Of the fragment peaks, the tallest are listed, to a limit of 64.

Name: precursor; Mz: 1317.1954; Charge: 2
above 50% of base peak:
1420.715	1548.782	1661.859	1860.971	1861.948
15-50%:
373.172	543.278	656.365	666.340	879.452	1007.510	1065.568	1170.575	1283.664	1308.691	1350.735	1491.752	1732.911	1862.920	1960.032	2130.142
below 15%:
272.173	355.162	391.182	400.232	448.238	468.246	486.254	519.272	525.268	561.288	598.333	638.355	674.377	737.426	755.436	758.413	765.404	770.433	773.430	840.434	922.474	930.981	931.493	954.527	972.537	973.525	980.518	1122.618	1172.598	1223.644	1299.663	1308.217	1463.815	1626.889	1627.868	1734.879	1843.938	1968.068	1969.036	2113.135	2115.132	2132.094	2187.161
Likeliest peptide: STTTIGLVQALGAHLYQNVFAC(+71.04)VR
How sure: leaning
Precursor neutral mass: 2632.376 Da
Fragment ions: 448.238: y3; 519.272: y4; 666.340: y5; 765.404: y6; 879.452: y7; 1007.510: y8; 1170.575: y9; 1283.664: y10; 1420.715: y11; 1491.752: y12; 1548.782: y13; 1661.859: y14; 1732.911: y15; 1860.971: y16; 930.981: y16++; 1960.032: y17; 980.518: y17++; 2130.142: y19; 1065.568: y19++; 391.182: b4; 561.288: b6; 674.377: b7; 773.430: b8; 972.537: b10; 1350.735: b14; 1463.815: b15; 1626.889: b16; 1968.068: b19; 2115.132: b20; 1843.938: y16-NH3; 922.474: y16-NH3++; 2113.135: y19-NH3; 373.172: b4-H2O; 486.254: b5-H2O; 543.278: b6-H2O; 656.365: b7-H2O; 755.436: b8-H2O; 954.527: b10-H2O; 1308.691: prec-NH3++

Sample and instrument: organism=Homo sapiens. Whole cell lysates pulled down with anti-Flag affinity gel; eluates run on SDS-PAGE, Coomassie-stained, all bands excised and in-gel digested; LC-MS/MS on Q Exactive HF; proteins searched against human UniProt at 1% FDR. Sample details: material: cells; extract: anti-Flag immunoprecipitation. Proteolysis was carried out with trypsin. Acquisition: HCD on Q Exactive HF.